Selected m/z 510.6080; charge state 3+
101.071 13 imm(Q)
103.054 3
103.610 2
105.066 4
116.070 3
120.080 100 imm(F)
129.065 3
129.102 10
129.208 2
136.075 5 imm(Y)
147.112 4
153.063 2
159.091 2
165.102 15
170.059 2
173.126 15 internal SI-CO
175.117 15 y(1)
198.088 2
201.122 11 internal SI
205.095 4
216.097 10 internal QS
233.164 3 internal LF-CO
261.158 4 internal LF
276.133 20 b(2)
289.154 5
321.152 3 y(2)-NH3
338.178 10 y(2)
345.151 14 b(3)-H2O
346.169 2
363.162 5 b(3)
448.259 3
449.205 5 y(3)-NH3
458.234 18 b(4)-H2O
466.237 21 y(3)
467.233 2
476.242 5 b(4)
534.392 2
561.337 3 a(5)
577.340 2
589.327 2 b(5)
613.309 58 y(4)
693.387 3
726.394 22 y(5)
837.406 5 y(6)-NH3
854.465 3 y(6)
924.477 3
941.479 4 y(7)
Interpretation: FQSIISQLFQYR
P(correct): 0.99
Precursor mass error: -1.1 ppm
Cleavages seen: 10 of 11
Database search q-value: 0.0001
Order taken from the database: F1-Q2

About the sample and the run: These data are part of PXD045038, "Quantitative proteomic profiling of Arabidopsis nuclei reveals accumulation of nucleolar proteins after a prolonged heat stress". The biological material was derived from Arabidopsis thaliana. Experimental condition: strain: Col-0; material: seedling nuclei; time: 15-day-old seedlings; medium: MS medium with 1% sucrose; extract: nuclear protein extract. The peptides result from digestion with trypsin. For these measurements the instrument was Q Exactive Plus.